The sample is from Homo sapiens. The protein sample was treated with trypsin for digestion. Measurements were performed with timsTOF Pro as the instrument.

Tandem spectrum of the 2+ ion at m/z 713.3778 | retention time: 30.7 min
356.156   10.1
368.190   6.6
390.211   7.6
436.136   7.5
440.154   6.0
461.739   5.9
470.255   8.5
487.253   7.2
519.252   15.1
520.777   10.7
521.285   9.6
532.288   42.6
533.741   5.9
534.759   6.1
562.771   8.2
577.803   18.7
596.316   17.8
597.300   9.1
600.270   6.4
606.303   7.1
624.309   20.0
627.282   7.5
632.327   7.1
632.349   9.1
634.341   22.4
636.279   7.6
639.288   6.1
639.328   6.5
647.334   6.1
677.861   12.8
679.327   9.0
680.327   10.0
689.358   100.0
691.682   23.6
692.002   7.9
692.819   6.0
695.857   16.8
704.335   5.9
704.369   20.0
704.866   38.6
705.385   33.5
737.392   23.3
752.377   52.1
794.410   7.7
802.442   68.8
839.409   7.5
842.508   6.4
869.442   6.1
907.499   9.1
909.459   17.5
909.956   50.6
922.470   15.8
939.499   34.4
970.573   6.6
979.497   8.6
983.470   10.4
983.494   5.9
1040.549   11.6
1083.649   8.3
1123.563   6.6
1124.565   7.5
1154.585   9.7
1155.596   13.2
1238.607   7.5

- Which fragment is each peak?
  689.358: y6, 802.442: y7, 704.866: p-NH3^2, 939.499: y8, 737.392: b7, 634.341: y11^2, 624.309: b6, 704.369: p-H2O^2, 577.803: y10^2, 596.316: a6, 922.470: y8-NH3, 519.252: y4, 1155.596: y10 M+1, 677.861: y12^2, 1040.549: y9, 520.777: y9^2, 1154.585: y10, 907.499: b9, 470.255: y8^2, 794.410: b8, 390.211: y3, 487.253: b5, 606.303: b6-H2O, 632.327: y5, 368.190: b4-H2O, 461.739: y8-NH3^2

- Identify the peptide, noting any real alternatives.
  ASINTHLGIEQSR [99%]